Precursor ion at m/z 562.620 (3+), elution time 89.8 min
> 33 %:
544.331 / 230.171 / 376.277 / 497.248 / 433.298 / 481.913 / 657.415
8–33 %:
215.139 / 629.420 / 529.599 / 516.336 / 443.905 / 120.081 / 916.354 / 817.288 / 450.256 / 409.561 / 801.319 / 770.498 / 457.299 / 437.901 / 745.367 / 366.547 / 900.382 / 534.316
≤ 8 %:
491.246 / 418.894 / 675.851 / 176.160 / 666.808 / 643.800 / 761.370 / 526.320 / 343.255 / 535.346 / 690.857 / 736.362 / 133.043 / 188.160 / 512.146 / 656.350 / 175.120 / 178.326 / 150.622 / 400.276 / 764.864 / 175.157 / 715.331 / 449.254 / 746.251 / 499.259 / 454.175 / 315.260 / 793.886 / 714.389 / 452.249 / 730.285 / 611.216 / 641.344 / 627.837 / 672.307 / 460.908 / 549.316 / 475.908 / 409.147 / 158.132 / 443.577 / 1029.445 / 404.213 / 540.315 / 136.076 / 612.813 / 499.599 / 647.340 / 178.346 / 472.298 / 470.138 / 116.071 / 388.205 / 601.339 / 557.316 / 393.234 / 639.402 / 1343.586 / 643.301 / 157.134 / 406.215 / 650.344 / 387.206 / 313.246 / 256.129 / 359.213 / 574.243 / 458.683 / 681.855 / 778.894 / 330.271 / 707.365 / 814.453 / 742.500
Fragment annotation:
215.139: y2 +PV
746.251: y6
817.288: y7 +A
916.354: y8 +V
1029.445: y9 +I
343.255: b1 +[TMT6plex]-L
400.276: b2 +G
457.299: b3 +G
544.331: b4 +S
657.415: b5 +L
770.498: b6 +I
526.320: b4-H2O
639.402: b5-H2O
315.260: a1
516.336: a4
629.420: a5
742.500: a6
120.081: immonium F
133.043: immonium C(cam)
230.171: tag ion
Top hit: [TMT6plex]-LGGSLIVAFEGC[Carbamidomethyl]PV with a calcium ion in place of two protons (+37.947 Da); the site is not settled - very likely
From protein: Destrin (DSTN, P60981)
Position in protein: 152-165
Species: Homo sapiens

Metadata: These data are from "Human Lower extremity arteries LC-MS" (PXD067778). Organism: Homo sapiens. Recorded for this sample: material: lower extremity artery. Cleavage enzyme: trypsin. MS instrument: TripleTOF 5600 | fragmentation: HCD.